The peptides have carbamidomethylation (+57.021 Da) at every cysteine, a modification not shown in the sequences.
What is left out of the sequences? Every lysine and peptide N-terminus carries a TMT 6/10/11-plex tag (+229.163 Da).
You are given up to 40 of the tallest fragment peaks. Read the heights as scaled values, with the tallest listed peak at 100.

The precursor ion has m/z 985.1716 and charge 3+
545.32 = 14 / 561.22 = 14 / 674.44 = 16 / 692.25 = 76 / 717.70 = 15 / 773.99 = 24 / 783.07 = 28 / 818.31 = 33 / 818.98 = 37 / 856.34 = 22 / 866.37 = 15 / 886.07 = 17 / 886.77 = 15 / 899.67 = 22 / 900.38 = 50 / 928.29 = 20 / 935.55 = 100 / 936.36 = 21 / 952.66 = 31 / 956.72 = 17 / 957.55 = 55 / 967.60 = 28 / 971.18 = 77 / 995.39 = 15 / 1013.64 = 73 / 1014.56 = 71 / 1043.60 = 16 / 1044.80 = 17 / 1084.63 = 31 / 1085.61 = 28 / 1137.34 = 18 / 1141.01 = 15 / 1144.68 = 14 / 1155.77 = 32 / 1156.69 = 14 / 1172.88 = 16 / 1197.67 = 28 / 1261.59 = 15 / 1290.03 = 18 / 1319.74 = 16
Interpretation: DYHLQTCCGSLAYAAPELIQGK
Match confidence: 90%
Also possible: nothing close
Modified residues: only the fixed ones
Calculated mass: 2952.4879 Da
Mass error: +1.7 ppm
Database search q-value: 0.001
Taxon: Homo sapiens
Fragment assignments:
561.22  y3
674.44  y4
1013.64  y7
1084.63  y8
1155.77  y9
783.07  b11^2+
818.31  b12^2+
900.38  b13^2+
935.55  b14^2+
971.18  b15^2+
1141.01  b18^2+
1261.59  b20^2+
1290.03  b21^2+
773.99  b11-H2O^2+
1156.69  y9 isotope

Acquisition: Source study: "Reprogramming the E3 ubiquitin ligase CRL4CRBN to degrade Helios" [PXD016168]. The origin of the sample is Homo sapiens. Conditions of this sample: run type: fraction series; strain: Jurkat; material: cells; health: T-cell acute lymphoblastic leukemia cell line; time: 4 hours; tmt channels: vehicle (DMSO) x3, ALV1 1 µM, ALV2 1 µM; fraction: 1. The proteins underwent trypsin digestion. Data were collected with CID fragmentation on Orbitrap Fusion Lumos. Fragment m/z values are accurate only to about 0.5.